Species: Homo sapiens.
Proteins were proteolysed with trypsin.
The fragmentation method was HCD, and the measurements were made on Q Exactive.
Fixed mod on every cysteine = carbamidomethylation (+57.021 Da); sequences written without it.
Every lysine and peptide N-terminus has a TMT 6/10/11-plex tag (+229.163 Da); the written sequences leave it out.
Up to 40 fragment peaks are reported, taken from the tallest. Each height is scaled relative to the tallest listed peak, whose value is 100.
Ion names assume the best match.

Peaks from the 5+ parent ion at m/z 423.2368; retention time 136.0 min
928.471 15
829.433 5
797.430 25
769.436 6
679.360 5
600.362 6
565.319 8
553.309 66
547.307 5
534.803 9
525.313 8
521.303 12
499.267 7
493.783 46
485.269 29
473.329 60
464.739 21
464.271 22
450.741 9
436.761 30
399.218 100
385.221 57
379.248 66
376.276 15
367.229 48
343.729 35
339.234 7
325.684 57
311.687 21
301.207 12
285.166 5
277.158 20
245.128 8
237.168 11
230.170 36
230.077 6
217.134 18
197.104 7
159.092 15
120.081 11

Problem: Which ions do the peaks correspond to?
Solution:
376.28	y1 +K
473.33	y2 +P
237.17	y2 2+
343.73	y4 2+ +GR
379.25	y5 2+ +A
436.76	y6 2+ +D
493.78	y7 2+ +N
367.23	b1 +H
553.31	b2 +W
277.16	b2 2+
325.68	b3 2+ +P
797.43	b4 +F
399.22	b4 2+
928.47	b5 +M
464.74	b5 2+
485.27	y7-NH3 2+
534.80	y8-NH3 2+
339.23	a1
525.31	a2
769.44	a4
217.13	int PF-CO
230.08	int ND
245.13	int PF
285.17	int AGR
120.08	immonium F
159.09	immonium W
230.17	intact tag

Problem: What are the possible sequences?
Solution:
- HWPFMVVNDAGRPK (prob. 99%)

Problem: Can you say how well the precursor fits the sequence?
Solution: The error is -1.3 ppm relative to the theoretical m/z of 423.2374.

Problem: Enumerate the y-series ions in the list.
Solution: y1, y2, y4, y5, y6 and y7.

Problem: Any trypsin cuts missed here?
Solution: None.

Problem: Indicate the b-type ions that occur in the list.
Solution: b1, b2, b3, b4 and b5.